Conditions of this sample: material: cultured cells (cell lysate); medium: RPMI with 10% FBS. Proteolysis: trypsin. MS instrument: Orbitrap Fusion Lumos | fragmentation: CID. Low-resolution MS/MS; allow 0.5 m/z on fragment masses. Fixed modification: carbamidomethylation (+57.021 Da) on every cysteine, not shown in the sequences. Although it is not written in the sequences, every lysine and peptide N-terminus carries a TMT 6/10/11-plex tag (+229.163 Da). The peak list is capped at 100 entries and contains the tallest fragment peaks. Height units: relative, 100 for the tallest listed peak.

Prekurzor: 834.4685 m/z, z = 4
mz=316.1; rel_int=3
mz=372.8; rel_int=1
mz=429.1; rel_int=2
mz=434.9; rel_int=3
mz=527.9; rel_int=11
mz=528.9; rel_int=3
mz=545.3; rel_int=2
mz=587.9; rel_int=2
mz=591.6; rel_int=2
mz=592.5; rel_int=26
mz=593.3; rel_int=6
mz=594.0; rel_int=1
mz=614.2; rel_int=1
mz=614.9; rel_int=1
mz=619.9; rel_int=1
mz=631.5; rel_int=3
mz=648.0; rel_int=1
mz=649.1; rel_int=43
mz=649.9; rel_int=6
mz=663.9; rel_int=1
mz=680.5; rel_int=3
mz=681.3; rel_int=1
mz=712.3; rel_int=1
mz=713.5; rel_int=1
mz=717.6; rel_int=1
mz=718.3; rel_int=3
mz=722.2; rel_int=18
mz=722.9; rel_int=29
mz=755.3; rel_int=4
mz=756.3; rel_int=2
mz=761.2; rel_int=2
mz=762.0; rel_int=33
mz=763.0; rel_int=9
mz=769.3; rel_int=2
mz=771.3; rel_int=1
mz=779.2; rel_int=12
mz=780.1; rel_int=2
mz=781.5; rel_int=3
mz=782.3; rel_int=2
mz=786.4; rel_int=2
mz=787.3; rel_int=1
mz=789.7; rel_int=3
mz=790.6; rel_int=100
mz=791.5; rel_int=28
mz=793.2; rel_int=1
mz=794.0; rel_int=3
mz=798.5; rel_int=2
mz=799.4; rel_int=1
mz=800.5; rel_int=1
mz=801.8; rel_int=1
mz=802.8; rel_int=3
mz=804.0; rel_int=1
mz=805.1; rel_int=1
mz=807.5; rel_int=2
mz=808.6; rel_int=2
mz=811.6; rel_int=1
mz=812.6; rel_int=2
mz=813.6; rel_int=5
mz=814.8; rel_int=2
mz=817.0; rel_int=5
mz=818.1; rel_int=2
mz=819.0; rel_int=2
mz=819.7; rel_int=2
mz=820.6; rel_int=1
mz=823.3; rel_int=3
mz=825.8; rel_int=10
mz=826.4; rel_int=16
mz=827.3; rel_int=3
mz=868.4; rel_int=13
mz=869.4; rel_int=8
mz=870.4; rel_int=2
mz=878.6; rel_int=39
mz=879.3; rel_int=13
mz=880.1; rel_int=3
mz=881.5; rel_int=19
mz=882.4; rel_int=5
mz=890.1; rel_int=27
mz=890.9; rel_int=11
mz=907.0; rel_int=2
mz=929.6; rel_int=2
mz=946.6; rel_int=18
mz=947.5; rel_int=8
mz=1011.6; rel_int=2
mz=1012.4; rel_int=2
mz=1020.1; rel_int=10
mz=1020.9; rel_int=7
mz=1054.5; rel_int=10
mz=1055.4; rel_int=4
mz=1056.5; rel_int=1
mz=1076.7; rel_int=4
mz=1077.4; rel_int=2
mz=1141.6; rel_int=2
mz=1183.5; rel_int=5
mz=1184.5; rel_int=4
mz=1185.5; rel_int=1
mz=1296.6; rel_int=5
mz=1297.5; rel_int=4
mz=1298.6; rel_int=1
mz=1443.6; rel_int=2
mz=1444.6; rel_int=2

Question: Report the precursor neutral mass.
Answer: It comes to 3333.845 Da, via (m/z − 1.00728) × 4.

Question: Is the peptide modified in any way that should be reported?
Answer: No.

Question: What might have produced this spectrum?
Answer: VSEPLLWELFLQAGPVVNTHMPKDR (prob. 99%)

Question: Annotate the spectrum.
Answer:
m/z 790.6: y12 2+
m/z 649.1: b9 2+
m/z 878.6: b13 2+
m/z 762.0: y11 2+
m/z 890.1: y14 2+
m/z 592.5: b8 2+
m/z 946.6: y15 2+ or b15-H2O 2+
m/z 826.4: y13 2+
m/z 868.4: b6
m/z 779.2: b11 2+
m/z 1020.1: y16 2+
m/z 1054.5: b7 or b17 2+
m/z 869.4: b6 iso1
m/z 1183.5: b8
m/z 1184.5: b8 iso1
m/z 1076.7: y17 2+
m/z 545.3: b3

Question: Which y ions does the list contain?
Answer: y11, y12, y13, y14, y16 and y17.

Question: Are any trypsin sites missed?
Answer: Missed after K23; count 1.

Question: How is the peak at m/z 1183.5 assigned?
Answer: m/z 1183.5 is labelled b8, which refers to the first 8 residues (VSEPLLWE), charge 1+.

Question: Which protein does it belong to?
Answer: Splicing factor 3B subunit 4 (SF3B4, Q15427), residues 24 to 48.